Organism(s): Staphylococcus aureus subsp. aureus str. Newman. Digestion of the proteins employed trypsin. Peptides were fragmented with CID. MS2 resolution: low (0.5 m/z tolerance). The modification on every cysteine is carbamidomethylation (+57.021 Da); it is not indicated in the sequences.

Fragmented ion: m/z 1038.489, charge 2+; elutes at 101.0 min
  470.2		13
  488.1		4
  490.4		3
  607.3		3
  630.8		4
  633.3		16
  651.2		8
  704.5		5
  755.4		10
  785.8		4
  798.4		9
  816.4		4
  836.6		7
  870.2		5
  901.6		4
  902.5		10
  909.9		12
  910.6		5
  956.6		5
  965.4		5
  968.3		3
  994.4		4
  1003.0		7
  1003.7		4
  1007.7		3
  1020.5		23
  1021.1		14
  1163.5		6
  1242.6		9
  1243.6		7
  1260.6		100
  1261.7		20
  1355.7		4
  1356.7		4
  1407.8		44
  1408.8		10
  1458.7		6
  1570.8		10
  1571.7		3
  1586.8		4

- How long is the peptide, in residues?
  Peptide length = 17 residues.

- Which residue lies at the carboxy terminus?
  K, that is, lysine.

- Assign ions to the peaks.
  490.4  y5+
755.4  y7+
902.5  y8+
1163.5  y10+
1260.6  y11+
630.8  y11++
1407.8  y12+
704.5  y12++
1570.8  y13+
785.8  y13++
836.6  y14++
909.9  y15++
816.4  b6+
1458.7  b11+
1586.8  b12+
1242.6  y11-H2O+
651.2  b5-H2O+
798.4  b6-H2O+
1261.7  y11+ M+1
1408.8  y12+ M+1
1571.7  y13+ M+1

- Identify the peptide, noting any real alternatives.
  1. EQFTYFPNFFHQTGQGK (0.99)

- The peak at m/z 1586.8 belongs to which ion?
  m/z 1586.8 is labelled b12+, which refers to the first 12 residues (EQFTYFPNFFHQ), charge 1+.